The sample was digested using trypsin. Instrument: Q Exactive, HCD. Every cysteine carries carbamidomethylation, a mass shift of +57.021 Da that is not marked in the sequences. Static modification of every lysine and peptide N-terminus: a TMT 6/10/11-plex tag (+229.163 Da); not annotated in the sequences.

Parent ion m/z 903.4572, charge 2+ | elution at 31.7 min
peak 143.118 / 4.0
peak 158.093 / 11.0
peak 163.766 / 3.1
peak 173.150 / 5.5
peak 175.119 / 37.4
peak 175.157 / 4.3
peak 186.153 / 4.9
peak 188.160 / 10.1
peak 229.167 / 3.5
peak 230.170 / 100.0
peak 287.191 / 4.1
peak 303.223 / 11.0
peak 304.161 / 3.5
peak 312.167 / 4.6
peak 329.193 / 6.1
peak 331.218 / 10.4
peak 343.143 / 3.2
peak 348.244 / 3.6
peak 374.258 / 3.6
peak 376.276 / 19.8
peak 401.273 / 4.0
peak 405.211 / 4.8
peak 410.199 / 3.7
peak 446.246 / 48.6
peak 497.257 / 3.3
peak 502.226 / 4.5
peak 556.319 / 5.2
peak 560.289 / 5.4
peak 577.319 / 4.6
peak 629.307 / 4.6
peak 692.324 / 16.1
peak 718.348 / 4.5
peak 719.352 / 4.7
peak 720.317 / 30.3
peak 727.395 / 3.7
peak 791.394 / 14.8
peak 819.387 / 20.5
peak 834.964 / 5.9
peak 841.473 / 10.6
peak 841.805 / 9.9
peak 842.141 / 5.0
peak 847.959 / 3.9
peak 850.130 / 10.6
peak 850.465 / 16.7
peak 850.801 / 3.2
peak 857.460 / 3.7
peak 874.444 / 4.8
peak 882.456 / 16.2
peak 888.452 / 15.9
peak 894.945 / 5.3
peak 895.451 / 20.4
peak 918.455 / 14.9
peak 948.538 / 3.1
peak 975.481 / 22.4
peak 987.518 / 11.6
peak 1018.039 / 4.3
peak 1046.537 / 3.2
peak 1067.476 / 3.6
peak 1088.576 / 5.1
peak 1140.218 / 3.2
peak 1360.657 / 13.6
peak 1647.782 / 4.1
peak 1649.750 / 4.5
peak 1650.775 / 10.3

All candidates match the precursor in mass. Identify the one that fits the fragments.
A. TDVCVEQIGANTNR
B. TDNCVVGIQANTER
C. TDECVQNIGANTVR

Option: B; peptide: TDNCVVGIQANTER.

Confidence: 0.99
Fragment matches: 158.093 [y1-NH3], 175.119 [y1], 230.170 [cleaved tag], 303.223 [a1], 304.161 [y2], 331.218 [b1], 405.211 [y3], 446.246 [b2], 502.226 [y4-NH3], 560.289 [b3], 692.324 [a4], 718.348 [y6], 720.317 [b4], 791.394 [a5], 819.387 [b5], 888.452 [y8], 894.945 [prec-NH3(2+)], 918.455 [b6], 975.481 [b7], 987.518 [y9], 1360.657 [y12]